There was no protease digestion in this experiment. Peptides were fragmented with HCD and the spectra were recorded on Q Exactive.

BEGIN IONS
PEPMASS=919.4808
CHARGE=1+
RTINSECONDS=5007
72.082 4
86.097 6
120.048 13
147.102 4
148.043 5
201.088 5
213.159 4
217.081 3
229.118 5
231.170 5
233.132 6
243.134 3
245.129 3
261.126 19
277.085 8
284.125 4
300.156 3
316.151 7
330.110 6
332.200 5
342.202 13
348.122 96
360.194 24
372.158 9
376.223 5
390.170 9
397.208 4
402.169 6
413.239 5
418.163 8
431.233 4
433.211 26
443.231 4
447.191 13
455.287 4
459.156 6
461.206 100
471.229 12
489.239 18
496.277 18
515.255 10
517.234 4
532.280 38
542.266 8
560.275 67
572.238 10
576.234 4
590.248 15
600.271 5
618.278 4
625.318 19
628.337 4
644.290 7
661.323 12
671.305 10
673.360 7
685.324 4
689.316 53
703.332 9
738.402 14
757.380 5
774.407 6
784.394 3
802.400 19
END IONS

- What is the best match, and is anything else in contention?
  AEM[+15.9949]LVELV 0.95 or SMEIEVLV 0.05

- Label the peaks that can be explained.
  72.082 (V immonium) | 86.097 (L/I immonium) | 201.088 (b2) | 213.159 (y2-H2O) | 229.118 (internal VE) | 231.170 (y2) | 233.132 (internal M[+15.9949]L-CO) | 243.134 (internal EL) | 261.126 (internal M[+15.9949]L) | 277.085 (internal EM[+15.9949]) | 284.125 (b3-CH4SO) | 342.202 (y3-H2O) | 348.122 (b3) | 360.194 (internal M[+15.9949]LV) | 372.158 (internal EM[+15.9949]L-H2O) | 390.170 (internal EM[+15.9949]L) | 397.208 (b4-CH4SO) | 433.211 (a4) | 455.287 (internal LVEL) | 461.206 (b4) | 489.239 (internal EM[+15.9949]LV) | 496.277 (b5-CH4SO) | 532.280 (a5) | 542.266 (b5-H2O) | 560.275 (b5) | 625.318 (b6-CH4SO) | 661.323 (a6) | 671.305 (b6-H2O) | 689.316 (b6) | 738.402 (b7-CH4SO) | 774.407 (a7) | 784.394 (b7-H2O) | 802.400 (b7)